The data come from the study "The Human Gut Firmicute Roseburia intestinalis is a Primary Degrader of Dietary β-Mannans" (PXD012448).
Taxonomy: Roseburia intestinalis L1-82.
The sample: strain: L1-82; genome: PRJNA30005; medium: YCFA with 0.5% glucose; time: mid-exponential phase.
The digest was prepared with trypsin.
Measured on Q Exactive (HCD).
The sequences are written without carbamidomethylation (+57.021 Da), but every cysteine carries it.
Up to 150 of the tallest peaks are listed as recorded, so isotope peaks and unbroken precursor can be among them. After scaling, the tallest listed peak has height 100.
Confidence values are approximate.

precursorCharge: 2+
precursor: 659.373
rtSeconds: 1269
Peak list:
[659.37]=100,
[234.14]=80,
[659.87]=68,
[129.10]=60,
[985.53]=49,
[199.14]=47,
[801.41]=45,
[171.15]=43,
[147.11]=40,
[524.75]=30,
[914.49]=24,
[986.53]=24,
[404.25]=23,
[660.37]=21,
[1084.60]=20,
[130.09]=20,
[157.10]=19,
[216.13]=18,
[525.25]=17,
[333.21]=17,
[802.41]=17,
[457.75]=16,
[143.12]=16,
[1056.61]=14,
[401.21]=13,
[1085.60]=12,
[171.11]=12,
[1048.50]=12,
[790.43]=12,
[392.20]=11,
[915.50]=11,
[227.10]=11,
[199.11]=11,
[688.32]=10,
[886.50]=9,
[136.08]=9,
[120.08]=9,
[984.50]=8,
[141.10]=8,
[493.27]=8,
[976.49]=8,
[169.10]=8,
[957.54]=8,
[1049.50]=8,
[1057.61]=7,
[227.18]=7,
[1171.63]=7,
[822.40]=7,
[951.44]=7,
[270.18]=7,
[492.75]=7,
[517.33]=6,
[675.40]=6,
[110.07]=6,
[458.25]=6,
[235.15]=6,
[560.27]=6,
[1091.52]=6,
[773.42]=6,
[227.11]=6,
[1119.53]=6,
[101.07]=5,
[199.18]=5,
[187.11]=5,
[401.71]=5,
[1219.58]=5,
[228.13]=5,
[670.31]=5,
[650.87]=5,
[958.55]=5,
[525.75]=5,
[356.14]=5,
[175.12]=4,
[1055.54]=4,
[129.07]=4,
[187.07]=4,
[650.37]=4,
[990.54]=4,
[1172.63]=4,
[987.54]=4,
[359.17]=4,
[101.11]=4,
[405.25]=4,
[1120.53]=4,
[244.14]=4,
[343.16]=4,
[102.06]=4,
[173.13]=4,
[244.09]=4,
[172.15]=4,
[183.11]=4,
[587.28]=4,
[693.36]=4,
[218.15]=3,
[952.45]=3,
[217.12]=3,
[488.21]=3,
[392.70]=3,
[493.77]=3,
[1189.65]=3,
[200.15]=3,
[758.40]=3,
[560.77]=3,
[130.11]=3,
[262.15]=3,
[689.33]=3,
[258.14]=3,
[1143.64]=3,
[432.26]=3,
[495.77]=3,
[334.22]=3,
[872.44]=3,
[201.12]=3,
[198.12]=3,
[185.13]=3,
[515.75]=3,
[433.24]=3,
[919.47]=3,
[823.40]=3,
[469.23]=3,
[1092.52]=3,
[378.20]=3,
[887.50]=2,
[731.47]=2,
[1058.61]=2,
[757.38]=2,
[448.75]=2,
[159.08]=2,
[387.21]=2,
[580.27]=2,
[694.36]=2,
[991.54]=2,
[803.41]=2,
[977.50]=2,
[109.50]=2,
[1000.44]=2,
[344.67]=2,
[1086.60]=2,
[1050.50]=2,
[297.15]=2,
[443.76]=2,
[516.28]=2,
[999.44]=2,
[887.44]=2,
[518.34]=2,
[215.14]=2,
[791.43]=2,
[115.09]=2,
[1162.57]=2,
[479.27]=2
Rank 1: SRDEVTLIAVSK
Estimated probability: 99%
Chemical formula: C56H100N16O20
Share of listed intensity explained: 67%
Backbone bonds with an ion: 10 of 11
Protein: Pyridoxal phosphate homeostasis protein (RIL182_01928, C7GEA9)
Residues: 23-34
Measured neutral mass: 1316.731 Da
Order taken from the database: S1-R2
Assignments:
101.11 → Imm-K
102.06 → Imm-E
129.10 → y1-H2O
130.09 → y1-NH3
130.11 → y1-H2O isotope
143.12 → AV-CO internal
147.11 → y1
169.10 → VS-H2O internal
171.11 → AV internal
173.13 → VT-CO internal
183.11 → VT-H2O internal
185.13 → IA internal
187.11 → VS internal
199.18 → LI-CO internal
201.12 → VT internal
215.14 → TL internal
216.13 → y2-H2O
217.12 → y2-NH3
227.11 → b2-NH3
227.18 → LI internal
234.14 → y2
235.15 → y2 isotope
244.14 → b2
258.14 → AVS internal
333.21 → y3
334.22 → y3 isotope
344.67 → b6 2+
359.17 → b3
392.20 → b7-H2O 2+
392.70 → b7-H2O 2+ isotope
401.21 → b7 2+
401.71 → b7 2+ isotope
404.25 → y4
405.25 → y4 isotope
448.75 → b8-H2O 2+
457.75 → b8 2+
458.25 → b8 2+ isotope
488.21 → b4
493.27 → b9 2+
493.77 → b9 2+ isotope
517.33 → y5
518.34 → y5 isotope
587.28 → b5
650.37 → p-H2O 2+
650.87 → p-H2O 2+ isotope
659.37 → p 2+
659.87 → p 2+ isotope
660.37 → p 2+ 2nd isotope
670.31 → b6-H2O
688.32 → b6
689.33 → b6 isotope
731.47 → y7
773.42 → a7
801.41 → b7
802.41 → b7 isotope
803.41 → b7 2nd isotope
886.50 → a8
887.50 → a8 isotope
914.49 → b8
915.50 → b8 isotope
957.54 → a9
958.55 → a9 isotope
985.53 → b9
986.53 → b9 isotope
987.54 → b9 2nd isotope
1056.61 → a10
1057.61 → a10 isotope
1058.61 → a10 2nd isotope
1084.60 → b10
1085.60 → b10 isotope
1086.60 → b10 2nd isotope
1143.64 → a11
1171.63 → b11
1172.63 → b11 isotope
Apparently also in the isolation window: VVAPEELM[Oxidation]NTAK, charge 2, m/z 659.34; its peaks: b2 199.14, y2 218.15, b3 270.18, y4 433.24, y5 580.27, y6 693.36, y7 822.40, y8 951.44, y9 1048.50, y10 1119.53